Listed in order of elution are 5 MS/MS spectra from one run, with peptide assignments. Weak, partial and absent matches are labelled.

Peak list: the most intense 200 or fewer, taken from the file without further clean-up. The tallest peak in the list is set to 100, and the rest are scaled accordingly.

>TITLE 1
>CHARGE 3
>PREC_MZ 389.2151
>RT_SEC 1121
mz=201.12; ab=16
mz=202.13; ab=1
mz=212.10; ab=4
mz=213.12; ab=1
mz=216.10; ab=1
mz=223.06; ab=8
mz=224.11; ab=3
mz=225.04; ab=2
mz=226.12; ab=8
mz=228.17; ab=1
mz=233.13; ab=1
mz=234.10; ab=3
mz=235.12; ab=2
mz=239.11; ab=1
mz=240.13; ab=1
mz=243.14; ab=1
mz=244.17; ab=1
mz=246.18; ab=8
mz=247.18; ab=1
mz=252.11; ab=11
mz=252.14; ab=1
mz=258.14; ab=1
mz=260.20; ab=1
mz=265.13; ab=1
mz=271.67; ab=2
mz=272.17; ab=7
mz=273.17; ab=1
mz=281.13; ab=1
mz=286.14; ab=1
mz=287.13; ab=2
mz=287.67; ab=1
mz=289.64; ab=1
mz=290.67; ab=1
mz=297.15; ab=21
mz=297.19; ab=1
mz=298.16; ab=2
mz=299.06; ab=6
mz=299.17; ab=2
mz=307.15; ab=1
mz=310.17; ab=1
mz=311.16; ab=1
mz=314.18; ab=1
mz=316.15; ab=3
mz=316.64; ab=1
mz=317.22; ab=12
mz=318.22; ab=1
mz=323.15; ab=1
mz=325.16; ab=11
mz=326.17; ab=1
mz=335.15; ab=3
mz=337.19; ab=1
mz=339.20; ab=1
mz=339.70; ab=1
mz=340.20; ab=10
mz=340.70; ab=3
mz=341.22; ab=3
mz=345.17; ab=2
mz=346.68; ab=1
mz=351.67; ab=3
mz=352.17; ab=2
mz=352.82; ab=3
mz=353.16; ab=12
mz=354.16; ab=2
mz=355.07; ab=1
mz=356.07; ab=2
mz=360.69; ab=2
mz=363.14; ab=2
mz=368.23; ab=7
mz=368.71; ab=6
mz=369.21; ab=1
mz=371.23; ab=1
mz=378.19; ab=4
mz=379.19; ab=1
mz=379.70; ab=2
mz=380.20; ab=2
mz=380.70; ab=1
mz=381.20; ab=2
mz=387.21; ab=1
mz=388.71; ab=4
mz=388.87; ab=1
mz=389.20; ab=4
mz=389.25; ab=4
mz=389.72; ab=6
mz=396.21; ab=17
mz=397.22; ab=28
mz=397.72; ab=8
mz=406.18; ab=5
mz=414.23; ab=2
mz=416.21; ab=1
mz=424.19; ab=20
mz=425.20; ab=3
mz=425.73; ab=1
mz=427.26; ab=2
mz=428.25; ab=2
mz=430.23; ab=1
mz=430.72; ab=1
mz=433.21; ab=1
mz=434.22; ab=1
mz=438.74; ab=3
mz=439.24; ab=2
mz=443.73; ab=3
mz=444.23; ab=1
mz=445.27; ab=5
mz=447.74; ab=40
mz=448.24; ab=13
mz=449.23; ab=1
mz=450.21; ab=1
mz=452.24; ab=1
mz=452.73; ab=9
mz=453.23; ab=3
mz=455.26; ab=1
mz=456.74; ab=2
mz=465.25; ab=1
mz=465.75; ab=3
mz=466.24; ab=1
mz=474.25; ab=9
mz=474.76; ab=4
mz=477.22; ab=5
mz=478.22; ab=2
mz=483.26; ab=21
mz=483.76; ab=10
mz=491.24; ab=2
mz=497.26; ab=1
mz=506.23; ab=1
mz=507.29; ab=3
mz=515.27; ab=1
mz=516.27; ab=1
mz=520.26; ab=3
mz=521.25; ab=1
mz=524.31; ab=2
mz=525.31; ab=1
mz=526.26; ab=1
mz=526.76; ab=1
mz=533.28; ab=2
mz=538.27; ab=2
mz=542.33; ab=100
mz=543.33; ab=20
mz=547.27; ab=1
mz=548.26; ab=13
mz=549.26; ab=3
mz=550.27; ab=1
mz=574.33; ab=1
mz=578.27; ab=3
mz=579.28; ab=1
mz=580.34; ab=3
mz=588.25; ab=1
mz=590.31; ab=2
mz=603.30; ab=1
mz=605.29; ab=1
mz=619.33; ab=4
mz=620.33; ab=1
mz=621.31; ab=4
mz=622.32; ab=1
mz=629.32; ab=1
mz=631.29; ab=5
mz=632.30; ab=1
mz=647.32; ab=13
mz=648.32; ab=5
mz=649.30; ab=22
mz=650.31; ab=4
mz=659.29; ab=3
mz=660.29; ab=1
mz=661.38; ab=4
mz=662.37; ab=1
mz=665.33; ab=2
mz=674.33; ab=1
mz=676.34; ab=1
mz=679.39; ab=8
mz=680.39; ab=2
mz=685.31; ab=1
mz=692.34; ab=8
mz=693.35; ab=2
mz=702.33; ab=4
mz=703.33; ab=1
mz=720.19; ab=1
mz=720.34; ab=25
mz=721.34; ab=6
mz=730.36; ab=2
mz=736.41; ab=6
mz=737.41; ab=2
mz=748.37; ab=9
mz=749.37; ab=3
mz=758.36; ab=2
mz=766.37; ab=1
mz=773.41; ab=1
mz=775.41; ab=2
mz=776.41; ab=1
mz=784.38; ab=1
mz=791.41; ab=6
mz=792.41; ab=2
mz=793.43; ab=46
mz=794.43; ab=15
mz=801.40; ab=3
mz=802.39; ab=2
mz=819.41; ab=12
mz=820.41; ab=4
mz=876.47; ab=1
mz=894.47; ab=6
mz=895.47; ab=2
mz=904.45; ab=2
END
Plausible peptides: no peptide assigned

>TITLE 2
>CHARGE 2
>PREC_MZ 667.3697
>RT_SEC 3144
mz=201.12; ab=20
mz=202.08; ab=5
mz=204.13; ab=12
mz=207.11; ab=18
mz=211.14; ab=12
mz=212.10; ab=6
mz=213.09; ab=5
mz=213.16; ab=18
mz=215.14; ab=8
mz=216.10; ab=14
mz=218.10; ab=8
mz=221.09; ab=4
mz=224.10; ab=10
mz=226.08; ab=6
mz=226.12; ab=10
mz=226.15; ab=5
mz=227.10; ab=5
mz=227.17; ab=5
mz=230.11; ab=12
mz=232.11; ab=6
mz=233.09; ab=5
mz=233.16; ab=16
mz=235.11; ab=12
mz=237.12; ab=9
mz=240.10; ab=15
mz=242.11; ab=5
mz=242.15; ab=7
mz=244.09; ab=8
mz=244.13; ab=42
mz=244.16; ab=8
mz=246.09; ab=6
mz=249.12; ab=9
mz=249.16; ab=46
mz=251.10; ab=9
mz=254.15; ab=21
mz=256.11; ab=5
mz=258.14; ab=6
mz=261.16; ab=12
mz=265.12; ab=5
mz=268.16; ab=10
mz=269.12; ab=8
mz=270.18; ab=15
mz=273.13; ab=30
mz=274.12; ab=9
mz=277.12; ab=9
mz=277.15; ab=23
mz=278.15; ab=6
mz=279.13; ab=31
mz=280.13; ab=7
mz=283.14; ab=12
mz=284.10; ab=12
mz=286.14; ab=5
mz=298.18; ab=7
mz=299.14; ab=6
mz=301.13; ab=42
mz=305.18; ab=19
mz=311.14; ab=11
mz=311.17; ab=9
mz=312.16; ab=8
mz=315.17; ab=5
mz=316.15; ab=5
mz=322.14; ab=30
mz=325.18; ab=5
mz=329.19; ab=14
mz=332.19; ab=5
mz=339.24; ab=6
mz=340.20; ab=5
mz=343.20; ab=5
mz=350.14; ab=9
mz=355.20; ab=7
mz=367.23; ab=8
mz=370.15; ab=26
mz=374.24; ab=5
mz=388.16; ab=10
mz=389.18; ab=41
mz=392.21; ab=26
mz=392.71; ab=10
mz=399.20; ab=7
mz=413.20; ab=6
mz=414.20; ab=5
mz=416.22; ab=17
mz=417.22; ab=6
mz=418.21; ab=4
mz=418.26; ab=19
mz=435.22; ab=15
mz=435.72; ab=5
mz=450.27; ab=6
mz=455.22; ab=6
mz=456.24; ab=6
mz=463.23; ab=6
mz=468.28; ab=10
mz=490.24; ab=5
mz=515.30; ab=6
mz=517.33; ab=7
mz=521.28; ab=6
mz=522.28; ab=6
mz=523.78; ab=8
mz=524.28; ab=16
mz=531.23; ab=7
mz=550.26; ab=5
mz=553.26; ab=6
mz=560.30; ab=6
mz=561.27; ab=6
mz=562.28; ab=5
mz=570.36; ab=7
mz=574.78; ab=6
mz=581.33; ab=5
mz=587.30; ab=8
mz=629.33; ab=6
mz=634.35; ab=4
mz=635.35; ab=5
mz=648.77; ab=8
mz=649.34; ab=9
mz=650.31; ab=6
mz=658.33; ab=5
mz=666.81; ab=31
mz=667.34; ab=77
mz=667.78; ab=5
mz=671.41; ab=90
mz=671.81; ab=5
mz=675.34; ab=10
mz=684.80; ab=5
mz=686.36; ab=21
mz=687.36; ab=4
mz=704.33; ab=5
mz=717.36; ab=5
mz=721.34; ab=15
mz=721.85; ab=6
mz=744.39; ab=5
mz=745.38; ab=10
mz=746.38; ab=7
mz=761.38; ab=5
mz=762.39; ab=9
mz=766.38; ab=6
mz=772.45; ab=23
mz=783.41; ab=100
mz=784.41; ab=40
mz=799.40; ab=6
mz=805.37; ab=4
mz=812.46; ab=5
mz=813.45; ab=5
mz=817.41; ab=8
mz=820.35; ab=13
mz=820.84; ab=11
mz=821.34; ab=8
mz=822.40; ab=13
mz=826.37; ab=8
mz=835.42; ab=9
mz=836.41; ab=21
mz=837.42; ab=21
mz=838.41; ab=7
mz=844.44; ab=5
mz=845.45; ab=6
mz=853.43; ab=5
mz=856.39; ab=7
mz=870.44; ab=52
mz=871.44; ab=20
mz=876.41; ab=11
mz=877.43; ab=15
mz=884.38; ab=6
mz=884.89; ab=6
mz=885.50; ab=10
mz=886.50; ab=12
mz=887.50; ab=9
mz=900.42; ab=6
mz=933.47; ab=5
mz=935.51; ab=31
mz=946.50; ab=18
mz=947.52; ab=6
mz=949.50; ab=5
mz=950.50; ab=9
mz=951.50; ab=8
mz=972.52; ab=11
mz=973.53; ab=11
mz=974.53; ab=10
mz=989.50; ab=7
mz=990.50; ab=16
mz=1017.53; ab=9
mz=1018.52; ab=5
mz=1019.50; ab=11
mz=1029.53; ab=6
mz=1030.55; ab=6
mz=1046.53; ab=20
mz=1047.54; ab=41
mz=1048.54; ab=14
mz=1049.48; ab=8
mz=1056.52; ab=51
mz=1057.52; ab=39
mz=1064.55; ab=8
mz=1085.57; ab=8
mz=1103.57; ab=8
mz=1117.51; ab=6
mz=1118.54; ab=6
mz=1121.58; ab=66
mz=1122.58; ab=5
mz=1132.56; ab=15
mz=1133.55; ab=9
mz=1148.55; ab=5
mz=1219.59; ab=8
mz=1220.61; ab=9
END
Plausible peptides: {"LVGEYTPGVITGK": "99%"}
Ions assigned:
204.13	y2
213.16	b2
254.15	int. PGV
270.18	b3
286.14	int. VGE
305.18	y3
355.20	int. TPGV
367.23	int. PGVI
418.26	y4
468.28	int. PGVIT
517.33	y5
523.78	y10-H2O 2+
671.41	y7
772.45	y8
799.40	b8-H2O
817.41	b8
935.51	y9
1064.55	y10
1103.57	y11-H2O
1121.58	y11
1122.58	y11 M+1

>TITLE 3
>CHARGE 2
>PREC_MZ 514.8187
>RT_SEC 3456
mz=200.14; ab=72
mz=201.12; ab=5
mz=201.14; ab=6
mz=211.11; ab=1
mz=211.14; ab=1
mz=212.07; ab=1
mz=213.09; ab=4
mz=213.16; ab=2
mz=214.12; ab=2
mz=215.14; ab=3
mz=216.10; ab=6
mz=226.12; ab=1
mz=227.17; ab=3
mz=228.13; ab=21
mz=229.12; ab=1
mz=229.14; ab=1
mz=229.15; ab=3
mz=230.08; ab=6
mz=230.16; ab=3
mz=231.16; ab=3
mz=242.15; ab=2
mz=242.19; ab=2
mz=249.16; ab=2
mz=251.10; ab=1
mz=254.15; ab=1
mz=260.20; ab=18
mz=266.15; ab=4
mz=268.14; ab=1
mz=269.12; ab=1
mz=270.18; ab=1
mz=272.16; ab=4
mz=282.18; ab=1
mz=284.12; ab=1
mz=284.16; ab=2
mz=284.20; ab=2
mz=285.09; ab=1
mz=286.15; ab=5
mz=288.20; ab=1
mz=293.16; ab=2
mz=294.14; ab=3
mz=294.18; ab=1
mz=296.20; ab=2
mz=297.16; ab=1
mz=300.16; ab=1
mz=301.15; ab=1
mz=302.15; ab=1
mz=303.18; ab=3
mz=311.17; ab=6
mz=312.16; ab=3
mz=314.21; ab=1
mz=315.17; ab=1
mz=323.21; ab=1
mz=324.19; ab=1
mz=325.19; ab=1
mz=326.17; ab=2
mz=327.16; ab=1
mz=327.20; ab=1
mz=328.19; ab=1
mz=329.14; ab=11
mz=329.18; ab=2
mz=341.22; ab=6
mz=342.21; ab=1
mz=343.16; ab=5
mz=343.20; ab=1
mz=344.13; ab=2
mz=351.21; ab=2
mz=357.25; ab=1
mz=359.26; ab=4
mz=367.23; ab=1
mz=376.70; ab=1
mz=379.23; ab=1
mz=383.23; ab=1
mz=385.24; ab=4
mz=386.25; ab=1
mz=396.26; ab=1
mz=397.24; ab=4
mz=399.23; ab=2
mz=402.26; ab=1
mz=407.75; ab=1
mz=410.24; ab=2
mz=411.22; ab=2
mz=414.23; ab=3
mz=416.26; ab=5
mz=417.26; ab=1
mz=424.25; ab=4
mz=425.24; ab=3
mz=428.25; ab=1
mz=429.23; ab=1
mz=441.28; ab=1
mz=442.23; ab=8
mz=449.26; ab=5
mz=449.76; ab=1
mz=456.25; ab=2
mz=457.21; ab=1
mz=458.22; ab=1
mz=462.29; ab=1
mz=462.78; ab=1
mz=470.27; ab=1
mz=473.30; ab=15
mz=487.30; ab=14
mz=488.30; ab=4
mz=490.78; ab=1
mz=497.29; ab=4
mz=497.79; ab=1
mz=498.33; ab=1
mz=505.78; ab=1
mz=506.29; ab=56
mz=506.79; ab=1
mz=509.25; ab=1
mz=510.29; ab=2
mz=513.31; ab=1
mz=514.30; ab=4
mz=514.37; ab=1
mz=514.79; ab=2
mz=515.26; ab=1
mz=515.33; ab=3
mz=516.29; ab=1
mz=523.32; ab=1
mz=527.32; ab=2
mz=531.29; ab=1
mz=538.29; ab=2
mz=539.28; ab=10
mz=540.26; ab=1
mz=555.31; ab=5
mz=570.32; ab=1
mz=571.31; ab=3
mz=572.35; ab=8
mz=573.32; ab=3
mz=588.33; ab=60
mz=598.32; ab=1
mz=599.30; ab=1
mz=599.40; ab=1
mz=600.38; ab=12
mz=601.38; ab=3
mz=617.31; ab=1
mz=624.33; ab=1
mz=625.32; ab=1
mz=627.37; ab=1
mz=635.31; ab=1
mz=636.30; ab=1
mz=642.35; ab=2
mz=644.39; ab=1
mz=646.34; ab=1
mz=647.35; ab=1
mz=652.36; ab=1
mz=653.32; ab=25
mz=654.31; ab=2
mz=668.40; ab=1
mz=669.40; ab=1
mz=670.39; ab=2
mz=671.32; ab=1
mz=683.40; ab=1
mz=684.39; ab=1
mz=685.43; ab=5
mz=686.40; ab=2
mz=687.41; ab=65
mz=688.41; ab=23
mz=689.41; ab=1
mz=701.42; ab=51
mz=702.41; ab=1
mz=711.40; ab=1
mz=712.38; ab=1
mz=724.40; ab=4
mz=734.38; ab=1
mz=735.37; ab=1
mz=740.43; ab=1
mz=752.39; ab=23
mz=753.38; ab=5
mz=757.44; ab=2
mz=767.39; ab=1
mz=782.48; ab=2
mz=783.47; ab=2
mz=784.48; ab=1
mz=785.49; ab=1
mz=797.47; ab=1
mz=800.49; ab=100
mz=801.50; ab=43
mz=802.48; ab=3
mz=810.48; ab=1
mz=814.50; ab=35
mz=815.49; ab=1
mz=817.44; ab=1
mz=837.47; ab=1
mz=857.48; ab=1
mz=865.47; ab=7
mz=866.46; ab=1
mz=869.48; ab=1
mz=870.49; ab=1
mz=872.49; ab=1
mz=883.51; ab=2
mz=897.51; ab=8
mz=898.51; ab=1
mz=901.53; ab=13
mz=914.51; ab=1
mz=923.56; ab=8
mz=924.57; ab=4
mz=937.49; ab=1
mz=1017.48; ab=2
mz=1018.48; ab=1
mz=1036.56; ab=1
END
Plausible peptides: {"NIISLAIQR via the M+1 peak": "99%"}
Ions assigned:
200.14	a2
201.14	a2 M+1
211.11	b2-NH3
228.13	b2
229.14	b2 M+1
254.15	int. SLA-H2O
272.16	int. SLA
286.15	y2-NH3
296.20	int. IIS-H2O
303.18	y2
314.21	int. IIS
323.21	b3-H2O
324.19	b3-NH3
341.22	b3
385.24	int. ISLA
386.25	int. ISLA M+1
399.23	y3-NH3
410.24	b4-H2O
411.22	b4-NH3
416.26	y3
428.25	b4
470.27	y4-NH3
487.30	y4
488.30	y4 M+1
523.32	b5-H2O
600.38	y5
601.38	y5 M+1
669.40	y6-H2O
670.39	y6-NH3
687.41	y6
688.41	y6 M+1
782.48	y7-H2O
783.47	y7-NH3
784.48	y7-NH3 M+1
785.49	y7-NH3 M+2
800.49	y7
801.50	y7 M+1

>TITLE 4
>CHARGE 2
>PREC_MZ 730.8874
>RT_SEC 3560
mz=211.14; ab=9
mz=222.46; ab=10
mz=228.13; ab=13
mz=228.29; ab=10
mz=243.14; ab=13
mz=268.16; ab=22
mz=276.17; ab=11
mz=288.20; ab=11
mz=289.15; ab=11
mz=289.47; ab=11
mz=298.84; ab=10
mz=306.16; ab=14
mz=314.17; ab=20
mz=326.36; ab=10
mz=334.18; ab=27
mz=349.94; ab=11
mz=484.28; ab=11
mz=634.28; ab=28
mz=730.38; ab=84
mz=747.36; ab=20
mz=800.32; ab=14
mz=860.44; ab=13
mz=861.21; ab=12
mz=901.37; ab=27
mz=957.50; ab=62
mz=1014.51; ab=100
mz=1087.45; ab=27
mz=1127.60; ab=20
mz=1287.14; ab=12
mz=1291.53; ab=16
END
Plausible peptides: {"IGYLGPLINDETR": "99%"}
Ions assigned:
211.14	int. PL
228.13	int. IN
268.16	int. LGP
276.17	y2
334.18	b3
634.28	y5
747.36	y6
860.44	y7
957.50	y8
1014.51	y9
1127.60	y10

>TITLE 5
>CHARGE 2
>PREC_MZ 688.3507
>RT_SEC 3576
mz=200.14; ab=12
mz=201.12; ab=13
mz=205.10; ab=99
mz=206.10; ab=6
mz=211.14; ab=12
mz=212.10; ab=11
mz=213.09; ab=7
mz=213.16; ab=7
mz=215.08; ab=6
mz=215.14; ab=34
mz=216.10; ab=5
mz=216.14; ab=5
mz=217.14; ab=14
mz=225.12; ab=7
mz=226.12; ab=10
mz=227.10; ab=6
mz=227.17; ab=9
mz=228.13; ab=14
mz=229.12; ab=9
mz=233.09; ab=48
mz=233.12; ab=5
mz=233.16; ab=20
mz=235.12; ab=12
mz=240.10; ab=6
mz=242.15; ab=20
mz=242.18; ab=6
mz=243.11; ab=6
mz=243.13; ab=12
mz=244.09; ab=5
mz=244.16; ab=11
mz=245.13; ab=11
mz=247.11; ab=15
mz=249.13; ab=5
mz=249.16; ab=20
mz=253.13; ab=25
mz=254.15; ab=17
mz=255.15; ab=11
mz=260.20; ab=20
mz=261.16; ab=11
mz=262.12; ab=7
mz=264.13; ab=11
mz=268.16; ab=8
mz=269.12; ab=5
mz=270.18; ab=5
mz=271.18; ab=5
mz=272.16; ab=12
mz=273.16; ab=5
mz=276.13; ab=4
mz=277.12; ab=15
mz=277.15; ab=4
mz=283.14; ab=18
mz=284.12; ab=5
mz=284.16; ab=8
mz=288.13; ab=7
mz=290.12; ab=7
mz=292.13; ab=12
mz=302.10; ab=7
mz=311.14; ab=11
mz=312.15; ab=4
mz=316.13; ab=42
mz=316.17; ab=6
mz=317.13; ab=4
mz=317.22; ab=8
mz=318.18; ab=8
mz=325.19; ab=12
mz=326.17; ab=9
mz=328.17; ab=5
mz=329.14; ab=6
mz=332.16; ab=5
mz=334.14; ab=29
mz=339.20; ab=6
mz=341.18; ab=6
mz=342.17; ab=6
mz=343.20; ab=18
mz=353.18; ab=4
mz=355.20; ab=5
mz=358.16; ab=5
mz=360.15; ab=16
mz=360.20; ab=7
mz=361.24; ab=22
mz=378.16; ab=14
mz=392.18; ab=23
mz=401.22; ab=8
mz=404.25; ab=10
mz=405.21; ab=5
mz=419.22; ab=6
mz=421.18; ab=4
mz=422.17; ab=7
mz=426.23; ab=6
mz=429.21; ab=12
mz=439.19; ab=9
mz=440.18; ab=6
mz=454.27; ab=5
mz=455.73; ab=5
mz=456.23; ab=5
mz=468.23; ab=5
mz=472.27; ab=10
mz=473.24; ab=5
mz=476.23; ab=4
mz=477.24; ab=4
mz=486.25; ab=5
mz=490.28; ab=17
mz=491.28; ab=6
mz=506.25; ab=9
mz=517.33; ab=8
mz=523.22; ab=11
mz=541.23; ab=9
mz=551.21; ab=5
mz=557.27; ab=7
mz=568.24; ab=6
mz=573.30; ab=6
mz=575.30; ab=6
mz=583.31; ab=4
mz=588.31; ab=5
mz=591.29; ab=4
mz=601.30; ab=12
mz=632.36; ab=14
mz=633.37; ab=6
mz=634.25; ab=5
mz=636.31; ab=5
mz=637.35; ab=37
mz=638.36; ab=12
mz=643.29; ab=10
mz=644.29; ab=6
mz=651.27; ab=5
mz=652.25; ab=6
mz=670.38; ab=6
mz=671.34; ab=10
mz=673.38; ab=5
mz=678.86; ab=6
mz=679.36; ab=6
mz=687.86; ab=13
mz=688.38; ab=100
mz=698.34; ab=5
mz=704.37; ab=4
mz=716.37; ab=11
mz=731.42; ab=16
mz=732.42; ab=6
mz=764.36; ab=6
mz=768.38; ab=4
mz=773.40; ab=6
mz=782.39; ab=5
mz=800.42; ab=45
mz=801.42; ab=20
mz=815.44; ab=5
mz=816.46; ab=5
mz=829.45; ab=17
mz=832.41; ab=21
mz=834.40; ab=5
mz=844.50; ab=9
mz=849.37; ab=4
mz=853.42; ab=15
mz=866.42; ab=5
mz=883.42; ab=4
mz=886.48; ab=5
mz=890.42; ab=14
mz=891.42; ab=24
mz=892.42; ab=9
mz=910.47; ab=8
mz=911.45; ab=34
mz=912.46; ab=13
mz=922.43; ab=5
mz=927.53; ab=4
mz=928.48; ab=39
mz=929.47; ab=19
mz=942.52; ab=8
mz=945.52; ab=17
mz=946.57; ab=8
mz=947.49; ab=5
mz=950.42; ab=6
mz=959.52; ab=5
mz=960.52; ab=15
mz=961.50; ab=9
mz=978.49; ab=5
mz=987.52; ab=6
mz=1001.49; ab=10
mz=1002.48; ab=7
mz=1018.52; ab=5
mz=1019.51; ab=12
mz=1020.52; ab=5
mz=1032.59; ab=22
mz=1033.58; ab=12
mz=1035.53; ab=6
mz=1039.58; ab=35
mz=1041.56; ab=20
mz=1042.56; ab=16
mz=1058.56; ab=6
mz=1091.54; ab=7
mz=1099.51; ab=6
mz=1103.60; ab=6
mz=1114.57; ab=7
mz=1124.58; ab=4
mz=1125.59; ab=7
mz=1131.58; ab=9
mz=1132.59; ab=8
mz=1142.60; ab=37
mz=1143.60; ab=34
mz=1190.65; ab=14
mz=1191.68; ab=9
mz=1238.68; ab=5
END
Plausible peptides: {"TMTLQYFETLK via the M+1 peak": "99%"}
Ions assigned:
205.10	a2
206.10	a2 M+1
215.08	b2-H2O
233.09	b2
242.18	y2-H2O
260.20	y2
316.13	b3-H2O
317.13	b3-H2O M+1
325.19	int. TLQ-H2O
334.14	b3
343.20	int. TLQ
360.15	int. FET-H2O
361.24	y3
378.16	int. FET
405.21	int. LQY
422.17	int. YFE-H2O
439.19	int. QYF
440.18	int. YFE
455.73	y7-H2O 2+
456.23	y7-NH3 2+
472.27	y4-H2O
490.28	y4
541.23	int. YFET
557.27	b5-H2O
568.24	int. QYFE
637.35	y5
638.36	y5 M+1
800.42	y6
801.42	y6 M+1
910.47	y7-H2O
911.45	y7-NH3
928.48	y7
929.47	y7 M+1
1041.56	y8
1042.56	y8 M+1
1142.60	y9
1143.60	y9 M+1

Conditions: Two anaerobic bioreactor enrichments seeded with wastewater sludge were fed ethane or butane with nitrate to study nitrate-dependent oxidation of short-chain gaseous alkanes by "Ca. Alkanivorans nitratireducens". Metaproteomics was done on biomass taken in Phase 1 (nitrate reduction to nitrite and dinitrogen) and Phase 2 (nitrite reduction to ammonium and dinitrogen) of batch tests for each reactor. The sample: organism: enrichment culture dominated by Candidatus Alkanivorans nitratireducens; material: enrichment culture cells; treatment: butane and nitrate; time: Phase 1 (nitrate reduction); setting: anaerobic bioreactor. Proteolysis was carried out with trypsin. Precursors were fragmented using HCD; instrument: Q Exactive.